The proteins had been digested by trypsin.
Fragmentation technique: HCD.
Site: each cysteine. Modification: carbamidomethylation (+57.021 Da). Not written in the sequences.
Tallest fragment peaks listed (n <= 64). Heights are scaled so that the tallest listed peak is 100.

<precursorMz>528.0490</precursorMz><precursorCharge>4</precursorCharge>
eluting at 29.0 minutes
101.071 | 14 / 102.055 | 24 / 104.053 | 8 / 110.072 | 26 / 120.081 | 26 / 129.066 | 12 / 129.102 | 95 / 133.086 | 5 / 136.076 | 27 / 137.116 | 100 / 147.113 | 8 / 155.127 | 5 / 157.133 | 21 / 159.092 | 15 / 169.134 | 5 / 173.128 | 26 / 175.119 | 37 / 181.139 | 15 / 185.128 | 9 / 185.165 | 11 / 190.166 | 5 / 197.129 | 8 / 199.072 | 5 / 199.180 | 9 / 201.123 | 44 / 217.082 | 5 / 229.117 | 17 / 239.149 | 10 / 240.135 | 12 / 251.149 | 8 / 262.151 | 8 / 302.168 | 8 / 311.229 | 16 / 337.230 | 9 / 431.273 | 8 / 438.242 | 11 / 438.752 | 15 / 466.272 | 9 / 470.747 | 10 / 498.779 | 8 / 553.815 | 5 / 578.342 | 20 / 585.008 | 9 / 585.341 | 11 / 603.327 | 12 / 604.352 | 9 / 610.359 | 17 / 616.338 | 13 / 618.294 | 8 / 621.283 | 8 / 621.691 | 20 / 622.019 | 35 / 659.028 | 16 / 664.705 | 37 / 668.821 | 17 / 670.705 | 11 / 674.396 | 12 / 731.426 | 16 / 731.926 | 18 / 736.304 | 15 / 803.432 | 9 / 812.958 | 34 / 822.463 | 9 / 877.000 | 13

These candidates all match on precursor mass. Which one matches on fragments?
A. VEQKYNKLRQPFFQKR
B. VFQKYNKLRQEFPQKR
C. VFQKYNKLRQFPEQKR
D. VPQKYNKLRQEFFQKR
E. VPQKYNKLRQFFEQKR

Answer: A
Matches among the b and y ions: 12 for A, 4 for B, 4 for C, 6 for D and 5 for E.

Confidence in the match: 0.99
Explained peaks:
a2 201.123
y1 175.119
y12^2 812.958
immonium Y 136.076
immonium F 120.081
immonium E 102.055
y4 578.342
y11^2 iso1 731.926
b2 229.117
y9^2 610.359
y11^2 731.426
immonium Q 101.071
y13^2 877.000
y13^3 iso1 585.341
y15^3 670.705
y6 822.463
y13^3 585.008
y3 431.273
y8^2 553.815